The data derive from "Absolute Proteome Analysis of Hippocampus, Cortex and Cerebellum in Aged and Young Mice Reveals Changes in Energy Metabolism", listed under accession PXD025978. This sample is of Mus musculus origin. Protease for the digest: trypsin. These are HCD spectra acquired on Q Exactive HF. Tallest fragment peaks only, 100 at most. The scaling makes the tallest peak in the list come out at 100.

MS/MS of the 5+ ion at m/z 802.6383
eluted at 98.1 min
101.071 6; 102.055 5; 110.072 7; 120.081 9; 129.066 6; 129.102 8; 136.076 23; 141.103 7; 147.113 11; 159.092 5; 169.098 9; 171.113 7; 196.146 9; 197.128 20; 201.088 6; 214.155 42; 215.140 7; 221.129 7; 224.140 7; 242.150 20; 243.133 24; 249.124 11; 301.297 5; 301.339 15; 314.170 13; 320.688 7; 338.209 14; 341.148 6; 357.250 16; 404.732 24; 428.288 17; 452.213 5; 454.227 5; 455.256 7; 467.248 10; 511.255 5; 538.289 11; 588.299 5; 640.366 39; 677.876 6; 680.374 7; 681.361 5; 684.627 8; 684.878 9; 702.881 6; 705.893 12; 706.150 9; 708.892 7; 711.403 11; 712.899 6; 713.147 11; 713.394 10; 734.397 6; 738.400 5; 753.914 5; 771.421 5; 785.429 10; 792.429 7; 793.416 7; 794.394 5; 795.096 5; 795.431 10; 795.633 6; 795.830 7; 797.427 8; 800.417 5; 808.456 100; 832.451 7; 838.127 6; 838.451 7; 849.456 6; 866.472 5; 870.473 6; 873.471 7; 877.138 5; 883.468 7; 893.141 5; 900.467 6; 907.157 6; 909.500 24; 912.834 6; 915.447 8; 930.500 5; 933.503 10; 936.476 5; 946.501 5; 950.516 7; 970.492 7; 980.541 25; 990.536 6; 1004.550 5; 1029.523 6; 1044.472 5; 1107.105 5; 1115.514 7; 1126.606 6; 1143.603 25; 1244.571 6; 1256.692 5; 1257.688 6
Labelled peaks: y1 +K at 147.113 | y3 +PL at 357.250 | y4 +A at 428.288 | y6 +PD at 640.366 | y6^2 at 320.688 | y7 +A at 711.403 | y8 +P at 808.456 | y8^2 at 404.732 | y9 +T at 909.500 | y9^2 at 455.256 | y10 +A at 980.541 | y11 +Y at 1143.603 | y12 +L at 1256.692 | b2 +QI at 242.150 | y1-H2O at 129.102 | b2-H2O at 224.140 | b3-NH3 at 338.209 | b4-NH3 at 467.248 | b5-NH3 at 538.289 | b8-H2O at 870.473 | a1 at 101.071 | a2 at 214.155 | int(PA-CO) at 141.103 | int(PA) at 169.098 | int(AV) at 171.113 | int(EA) at 201.088 | int(LE-CO) at 215.140 | int(LE) at 243.133 | int(LEA) at 314.170 | int(PEN) at 341.148 | int(PAPDA) at 452.213 | int(PENL) at 454.227 | imm. E at 102.055 | imm. H at 110.072 | imm. Y at 136.076 | y12+i at 1257.688
Rank 1: QILEAVAYLHENGIVHRDLKPENLLYATPAPDAPLK
Certainty: probable, 90%
PTMs: none; Explained intensity: 56%; From protein: Calcium/calmodulin-dependent protein kinase type IV (Camk4, P08414); Residues: 143-178; Taxon: Mus musculus; Observed mass: 4008.155 Da; Residues whose order the peaks leave open: Q1-I2, L3-L24, P31-D32, P34-L35